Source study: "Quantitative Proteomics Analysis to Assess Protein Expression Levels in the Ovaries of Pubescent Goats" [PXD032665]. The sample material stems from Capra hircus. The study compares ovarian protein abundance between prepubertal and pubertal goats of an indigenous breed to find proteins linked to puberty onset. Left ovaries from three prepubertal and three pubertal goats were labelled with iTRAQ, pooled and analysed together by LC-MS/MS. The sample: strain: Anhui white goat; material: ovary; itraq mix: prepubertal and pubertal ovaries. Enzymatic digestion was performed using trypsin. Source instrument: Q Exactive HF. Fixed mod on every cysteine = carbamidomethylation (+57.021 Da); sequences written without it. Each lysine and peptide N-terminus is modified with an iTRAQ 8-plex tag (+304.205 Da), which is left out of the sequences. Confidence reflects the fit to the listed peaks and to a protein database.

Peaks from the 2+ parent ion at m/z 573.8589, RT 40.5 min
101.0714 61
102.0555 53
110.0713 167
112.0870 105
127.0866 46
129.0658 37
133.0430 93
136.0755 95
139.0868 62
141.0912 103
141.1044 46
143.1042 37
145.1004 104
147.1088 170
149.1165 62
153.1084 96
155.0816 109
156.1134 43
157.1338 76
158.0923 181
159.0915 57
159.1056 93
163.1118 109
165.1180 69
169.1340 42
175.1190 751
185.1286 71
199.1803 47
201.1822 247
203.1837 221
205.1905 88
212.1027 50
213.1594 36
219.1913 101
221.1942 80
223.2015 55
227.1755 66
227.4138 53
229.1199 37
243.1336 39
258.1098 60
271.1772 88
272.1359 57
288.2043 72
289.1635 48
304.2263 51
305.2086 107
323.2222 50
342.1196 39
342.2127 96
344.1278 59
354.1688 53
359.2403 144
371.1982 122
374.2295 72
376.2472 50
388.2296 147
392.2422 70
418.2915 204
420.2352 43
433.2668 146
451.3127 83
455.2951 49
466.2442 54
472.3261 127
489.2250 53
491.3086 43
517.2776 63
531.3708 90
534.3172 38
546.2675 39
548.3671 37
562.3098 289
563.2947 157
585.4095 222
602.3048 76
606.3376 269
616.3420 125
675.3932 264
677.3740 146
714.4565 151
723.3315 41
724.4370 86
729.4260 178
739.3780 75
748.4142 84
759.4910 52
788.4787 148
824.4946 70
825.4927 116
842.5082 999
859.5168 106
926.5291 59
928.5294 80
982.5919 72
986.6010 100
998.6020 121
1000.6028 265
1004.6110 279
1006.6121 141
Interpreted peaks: y1 +R 175.12 | y2 +I 288.20 | y3 +A 359.24 | y4 +L 472.33 | y5 +L 585.41 | y6 +E 714.46 | b1 +Q 433.27 | b2 +E 562.31 | b3 +L 675.39 | b4 +L 788.48 | b5 +A 859.52 | y1-NH3 158.09 | y2-NH3 271.18 | y3-NH3 342.21 | y4-NH3 455.30 | b5-NH3 842.51 | a2 534.32 | Imm-Q 101.07 | Imm-E 102.06 | Imm-R-NH3 112.09
Likeliest peptide: QELLAIR
Estimated probability: 65%
Alternatives: QELLALR, 30%